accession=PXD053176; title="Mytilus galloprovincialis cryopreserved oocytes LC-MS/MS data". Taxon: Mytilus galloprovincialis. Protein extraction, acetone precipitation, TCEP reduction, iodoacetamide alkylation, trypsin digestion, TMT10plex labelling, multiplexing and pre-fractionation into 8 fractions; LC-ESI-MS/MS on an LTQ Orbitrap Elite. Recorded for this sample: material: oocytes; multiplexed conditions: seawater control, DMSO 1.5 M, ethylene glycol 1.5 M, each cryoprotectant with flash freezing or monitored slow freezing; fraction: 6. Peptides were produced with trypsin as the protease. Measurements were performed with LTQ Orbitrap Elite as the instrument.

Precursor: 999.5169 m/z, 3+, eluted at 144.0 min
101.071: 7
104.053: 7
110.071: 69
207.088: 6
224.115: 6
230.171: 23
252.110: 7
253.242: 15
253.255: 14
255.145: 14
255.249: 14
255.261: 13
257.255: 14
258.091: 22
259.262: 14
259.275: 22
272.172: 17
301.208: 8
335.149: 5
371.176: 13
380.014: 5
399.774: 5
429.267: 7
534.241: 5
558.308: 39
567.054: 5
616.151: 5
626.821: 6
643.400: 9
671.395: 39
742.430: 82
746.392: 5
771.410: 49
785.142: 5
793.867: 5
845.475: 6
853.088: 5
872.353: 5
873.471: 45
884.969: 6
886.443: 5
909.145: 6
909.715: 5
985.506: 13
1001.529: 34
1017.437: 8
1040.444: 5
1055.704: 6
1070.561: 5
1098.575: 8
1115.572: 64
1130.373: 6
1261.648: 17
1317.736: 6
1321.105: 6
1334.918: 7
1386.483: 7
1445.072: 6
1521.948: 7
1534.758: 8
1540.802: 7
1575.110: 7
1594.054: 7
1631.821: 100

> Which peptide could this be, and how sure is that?
[+229.1629]-AQEIAMQNHLPC[+57.0215]IYLVDSGGANLPR (confidence 0.99)

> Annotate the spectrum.
101.071  imm(Q)
104.053  imm(M)
110.071  imm(H)
224.115  NH-CO internal
230.171  tag ion
252.110  NH internal
255.145  y2-NH3
258.091  PC[+57.0215] internal
272.172  y2
301.208  b1
371.176  LPC[+57.0215] internal
429.267  b2
534.241  PC[+57.0215]IY internal
558.308  b3
626.821  b9++
643.400  a4
671.395  b4
742.430  b5
746.392  PC[+57.0215]IYLV internal
771.410  y8
845.475  a6
873.471  b6
886.443  y9
985.506  y10
1001.529  b7
1115.572  b8
1261.648  y12
1534.758  y14
1631.821  y15

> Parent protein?
methylcrotonoyl-CoA carboxylase (MGAL_10B089608, A0A8B6HAN5), residues 158 to 182.

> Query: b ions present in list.
b1, b2, b3, b4, b5, b6, b7, b8 and b9.

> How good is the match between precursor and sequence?
The calculated m/z is 999.5143, so the error is +2.6 ppm.